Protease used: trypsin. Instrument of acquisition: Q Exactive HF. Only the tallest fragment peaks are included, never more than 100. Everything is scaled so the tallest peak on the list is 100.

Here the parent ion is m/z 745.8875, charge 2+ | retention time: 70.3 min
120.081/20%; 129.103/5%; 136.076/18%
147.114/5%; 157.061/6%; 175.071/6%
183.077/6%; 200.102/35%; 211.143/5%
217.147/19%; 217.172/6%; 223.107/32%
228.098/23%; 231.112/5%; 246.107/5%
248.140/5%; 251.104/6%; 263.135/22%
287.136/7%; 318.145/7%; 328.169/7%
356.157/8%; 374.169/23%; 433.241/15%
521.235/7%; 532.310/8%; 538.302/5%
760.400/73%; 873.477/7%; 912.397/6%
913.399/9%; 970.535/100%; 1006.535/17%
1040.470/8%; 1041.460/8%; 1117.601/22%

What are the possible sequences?
SSAQFPLPMVNTAK
Certainty: 0.99

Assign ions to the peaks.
{"y9": 970.535, "y7": 760.400, "internal AQ": 200.102, "b3-H2O": 228.098, "b4": 374.169, "y10": 1117.601, "Imm-F": 120.081, "y4": 433.241, "b4-H2O": 356.157, "y5": 532.310, "b5": 521.235, "internal PMV": 328.169, "y8": 873.477, "internal SAQ": 287.136, "b2-H2O": 157.061, "b2": 175.071, "internal PL": 211.143, "b3": 246.107, "y1": 147.114, "y1-H2O": 129.103, "internal PLPMV": 538.302}

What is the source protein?
DUF2079 domain-containing protein (IGS65_007160, A0AAX1K143), residues 453 to 466.